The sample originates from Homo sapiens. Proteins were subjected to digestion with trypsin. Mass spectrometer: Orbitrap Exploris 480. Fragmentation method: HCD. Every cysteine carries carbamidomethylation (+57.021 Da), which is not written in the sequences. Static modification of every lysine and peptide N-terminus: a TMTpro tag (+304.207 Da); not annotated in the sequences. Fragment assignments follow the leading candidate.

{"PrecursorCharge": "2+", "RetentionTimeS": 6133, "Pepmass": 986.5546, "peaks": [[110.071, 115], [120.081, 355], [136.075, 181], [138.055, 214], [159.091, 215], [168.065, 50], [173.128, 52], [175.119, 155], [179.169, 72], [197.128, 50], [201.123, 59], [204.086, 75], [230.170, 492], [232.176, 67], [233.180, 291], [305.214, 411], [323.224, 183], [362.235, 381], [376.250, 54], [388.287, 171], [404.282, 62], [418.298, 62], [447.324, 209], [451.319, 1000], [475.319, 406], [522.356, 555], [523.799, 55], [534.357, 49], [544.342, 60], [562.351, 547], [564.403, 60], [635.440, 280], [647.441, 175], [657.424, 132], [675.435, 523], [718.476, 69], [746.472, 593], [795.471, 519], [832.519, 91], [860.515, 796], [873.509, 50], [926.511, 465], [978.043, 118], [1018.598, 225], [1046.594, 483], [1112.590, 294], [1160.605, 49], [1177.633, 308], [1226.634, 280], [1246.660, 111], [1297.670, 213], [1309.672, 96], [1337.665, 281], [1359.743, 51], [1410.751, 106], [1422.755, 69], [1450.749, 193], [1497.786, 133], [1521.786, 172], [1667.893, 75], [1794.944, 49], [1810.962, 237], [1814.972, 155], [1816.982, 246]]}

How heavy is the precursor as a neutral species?
1971.095 Da = 2 × (m/z − 1.00728).

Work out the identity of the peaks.
mz,ion
451.319,y1
522.356,y2
635.440,y3
795.471,y4
926.511,y5
1112.590,y6
1226.634,y7
1297.670,y8
1410.751,y9
1497.786,y10
362.235,b1
475.319,b2
562.351,b3
675.435,b4
746.472,b5
860.515,b6
1046.594,b7
1177.633,b8
1337.665,b9
1450.749,b10
1521.786,b11
544.342,b3-H2O
657.424,b4-H2O
1160.605,b8-NH3
447.324,a2
534.357,a3
647.441,a4
718.476,a5
832.519,a6
1018.598,a7
1309.672,a9
1422.755,a10
978.043,parent-NH3^2+
173.128,int IS-CO
201.123,int IS
159.091,immonium W
305.214,cleaved tag

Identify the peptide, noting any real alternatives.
{"GISLANWMCLAK": 0.99}

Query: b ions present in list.
b1, b2, b3, b4, b5, b6, b7, b8, b9, b10 and b11.

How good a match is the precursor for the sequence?
The calculated m/z comes out at 986.5538, for an error of +0.8 ppm.